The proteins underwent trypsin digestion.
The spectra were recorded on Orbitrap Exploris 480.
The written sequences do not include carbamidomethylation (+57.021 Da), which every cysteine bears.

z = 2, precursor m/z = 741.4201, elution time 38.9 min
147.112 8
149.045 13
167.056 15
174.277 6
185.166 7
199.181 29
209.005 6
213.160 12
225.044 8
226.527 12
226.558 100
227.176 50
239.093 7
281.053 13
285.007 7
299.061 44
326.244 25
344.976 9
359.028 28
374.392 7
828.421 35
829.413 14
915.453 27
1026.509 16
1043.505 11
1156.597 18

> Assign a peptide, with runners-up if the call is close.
{"IIVIQSPQQEAQK": "99%"}

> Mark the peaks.
y(1) (147.112) | y(7) (828.421) | y(8) (915.453) | y(9) (1043.505) | y(10) (1156.597) | b(2) (227.176) | b(3) (326.244) | a(2) (199.181)

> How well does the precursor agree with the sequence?
By calculation the m/z is 741.4197, which means an error of +0.5 ppm.